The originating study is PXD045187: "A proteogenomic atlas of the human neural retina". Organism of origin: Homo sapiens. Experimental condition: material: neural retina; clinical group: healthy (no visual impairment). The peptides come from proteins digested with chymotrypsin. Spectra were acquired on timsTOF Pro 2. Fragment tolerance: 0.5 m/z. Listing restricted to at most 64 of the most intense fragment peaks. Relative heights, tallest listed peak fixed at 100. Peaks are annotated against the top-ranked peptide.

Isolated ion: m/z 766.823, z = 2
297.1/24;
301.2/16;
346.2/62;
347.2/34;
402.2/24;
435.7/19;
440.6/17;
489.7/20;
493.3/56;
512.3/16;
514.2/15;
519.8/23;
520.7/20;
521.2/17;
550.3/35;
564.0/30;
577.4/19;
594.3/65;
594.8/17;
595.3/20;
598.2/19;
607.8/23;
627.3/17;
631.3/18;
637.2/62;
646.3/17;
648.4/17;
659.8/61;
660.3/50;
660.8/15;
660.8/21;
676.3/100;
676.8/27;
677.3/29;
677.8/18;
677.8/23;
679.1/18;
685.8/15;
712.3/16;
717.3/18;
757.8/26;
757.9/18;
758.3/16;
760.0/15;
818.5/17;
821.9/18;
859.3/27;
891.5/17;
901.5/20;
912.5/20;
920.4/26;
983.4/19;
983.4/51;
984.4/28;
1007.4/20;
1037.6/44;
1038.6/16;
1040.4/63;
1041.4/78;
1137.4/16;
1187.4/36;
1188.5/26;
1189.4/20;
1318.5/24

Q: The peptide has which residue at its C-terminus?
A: Y = tyrosine.

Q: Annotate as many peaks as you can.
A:
297.1  y2
346.2  b3
493.3  b4
550.3  b5
594.3  y10++
659.8  y11++
676.3  b12++
757.8  p-H2O++
983.4  y8
984.4  y8 isotope
1040.4  y9
1187.4  y10
1188.5  y10 isotope
1318.5  y11

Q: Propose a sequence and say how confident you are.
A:
* TIMFGPDKC(cam)GEDY (near certain)